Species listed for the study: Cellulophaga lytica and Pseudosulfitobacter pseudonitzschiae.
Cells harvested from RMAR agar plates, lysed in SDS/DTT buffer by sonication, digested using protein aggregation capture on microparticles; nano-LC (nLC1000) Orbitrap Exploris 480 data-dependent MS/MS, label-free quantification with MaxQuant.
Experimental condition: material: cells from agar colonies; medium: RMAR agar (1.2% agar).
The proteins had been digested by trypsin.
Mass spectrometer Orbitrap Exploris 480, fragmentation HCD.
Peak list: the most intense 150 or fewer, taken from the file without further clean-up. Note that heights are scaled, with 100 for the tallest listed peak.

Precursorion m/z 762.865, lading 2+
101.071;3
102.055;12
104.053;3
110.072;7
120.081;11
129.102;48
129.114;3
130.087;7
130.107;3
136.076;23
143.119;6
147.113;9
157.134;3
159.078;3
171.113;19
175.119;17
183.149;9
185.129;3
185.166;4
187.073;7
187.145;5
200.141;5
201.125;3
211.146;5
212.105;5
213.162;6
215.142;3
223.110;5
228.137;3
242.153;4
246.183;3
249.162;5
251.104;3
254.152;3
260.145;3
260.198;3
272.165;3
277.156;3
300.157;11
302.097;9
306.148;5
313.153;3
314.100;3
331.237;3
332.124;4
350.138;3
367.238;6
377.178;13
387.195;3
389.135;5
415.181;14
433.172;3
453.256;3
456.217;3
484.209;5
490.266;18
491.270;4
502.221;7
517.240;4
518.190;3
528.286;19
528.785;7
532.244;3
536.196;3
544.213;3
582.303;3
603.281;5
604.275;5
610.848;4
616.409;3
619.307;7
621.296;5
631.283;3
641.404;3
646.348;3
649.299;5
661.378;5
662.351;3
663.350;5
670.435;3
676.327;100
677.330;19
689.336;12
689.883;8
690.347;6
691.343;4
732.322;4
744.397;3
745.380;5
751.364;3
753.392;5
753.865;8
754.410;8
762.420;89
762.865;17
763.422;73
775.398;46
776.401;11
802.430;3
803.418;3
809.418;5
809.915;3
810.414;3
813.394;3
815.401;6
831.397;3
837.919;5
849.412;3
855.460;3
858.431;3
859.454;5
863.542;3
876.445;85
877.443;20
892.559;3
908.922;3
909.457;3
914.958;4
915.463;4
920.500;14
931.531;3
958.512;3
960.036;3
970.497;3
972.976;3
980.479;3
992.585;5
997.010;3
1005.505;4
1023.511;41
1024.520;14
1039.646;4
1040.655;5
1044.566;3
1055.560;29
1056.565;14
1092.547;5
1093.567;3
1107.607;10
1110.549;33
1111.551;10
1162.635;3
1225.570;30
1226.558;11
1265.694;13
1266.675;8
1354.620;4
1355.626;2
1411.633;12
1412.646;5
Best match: LGEDSFTVGEISDR (99%)
Mods: none
Calculated monoisotopic mass: 1523.7104 Da
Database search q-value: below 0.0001
Source protein: Ppx/GppA phosphatase (Celly_2568, F0RIP1)
Residues: 45-58
Measured neutral mass: 1523.715 Da
Residues whose order the peaks leave open: S12-D13
What each peak is: 175.119 [y1] | 377.178 [y3] | 490.266 [y4] | 619.307 [y5] | 676.327 [y6] | 775.398 [y7] | 876.445 [y8] | 1023.511 [y9] | 1110.549 [y10] | 1225.570 [y11] | 1354.620 [y12] | 1411.633 [y13] | 171.113 [b2] | 300.157 [b3] | 415.181 [b4] | 502.221 [b5] | 849.412 [b8] | 858.431 [y8-H2O] | 1005.505 [y9-H2O] | 1092.547 [y10-H2O] | 604.275 [y11-H2O²⁺] | 484.209 [b5-H2O] | 631.283 [b6-H2O] | 732.322 [b7-H2O] | 831.397 [b8-H2O] | 143.119 [a2] | 272.165 [a3] | 753.865 [parent-H2O²⁺] | 762.865 [parent²⁺] | 159.078 [GE-CO internal] | 187.073 [GE internal] | 201.125 [TV internal] | 302.097 [GED internal] | 332.124 [DSF-H2O internal] | 350.138 [DSF internal] | 102.055 [immonium E] | 120.081 [immonium F] | 129.114 [immonium R] | 491.270 [y4+i] | 677.330 [y6+i] | 776.401 [y7+i] | 877.443 [y8+i] | 1024.520 [y9+i] | 1111.551 [y10+i] | 1355.626 [y12+i] | 1412.646 [y13+i]